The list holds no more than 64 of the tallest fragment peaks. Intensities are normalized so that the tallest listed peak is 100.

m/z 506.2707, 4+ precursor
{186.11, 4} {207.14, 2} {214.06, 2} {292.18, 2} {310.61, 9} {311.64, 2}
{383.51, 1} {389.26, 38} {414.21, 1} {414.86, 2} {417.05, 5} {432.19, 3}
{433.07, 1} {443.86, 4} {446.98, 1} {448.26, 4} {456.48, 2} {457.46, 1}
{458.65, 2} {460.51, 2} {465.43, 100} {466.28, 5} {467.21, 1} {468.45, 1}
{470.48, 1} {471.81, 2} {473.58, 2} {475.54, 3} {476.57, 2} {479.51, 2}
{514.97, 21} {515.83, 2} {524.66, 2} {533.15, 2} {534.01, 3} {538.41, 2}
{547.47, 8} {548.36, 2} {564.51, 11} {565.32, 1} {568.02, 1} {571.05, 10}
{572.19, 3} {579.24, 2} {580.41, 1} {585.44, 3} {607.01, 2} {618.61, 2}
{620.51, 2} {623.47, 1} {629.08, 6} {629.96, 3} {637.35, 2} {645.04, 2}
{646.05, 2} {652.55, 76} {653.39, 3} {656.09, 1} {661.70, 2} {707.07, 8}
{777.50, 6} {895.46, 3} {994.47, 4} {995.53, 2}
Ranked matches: {"YKSEEEEVVPPRPPLPR": "firm"}
Mods: none; Calculated mass: 2021.0582 Da; Explained intensity: 39%; Measured neutral mass: 2021.054 Da; Stretches of unproven order: Y1-K2, S3-E5, P10-R17
Fragment annotation: {"292.18": "b2", "448.26": "b7++", "465.43": "y8++", "514.97": "y9++", "547.47": "b9++", "564.51": "y10++", "629.08": "y11++", "637.35": "b5", "895.46": "b7", "994.47": "b8", "995.53": "b8 13C"}

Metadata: Species in the dataset: Mus musculus and Rattus norvegicus. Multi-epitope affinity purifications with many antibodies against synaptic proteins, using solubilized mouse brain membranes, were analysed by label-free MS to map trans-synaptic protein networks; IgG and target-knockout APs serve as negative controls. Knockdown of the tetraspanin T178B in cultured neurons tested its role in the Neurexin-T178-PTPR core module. Sample details: material: brain membrane fraction; treatment: affinity purification with anti-NRX1A; method: Orbitrap Elite, CID top10. Protein cleavage by trypsin. Ion dissociation was performed by CID. The fragment scans are low resolution (about ±0.5 m/z).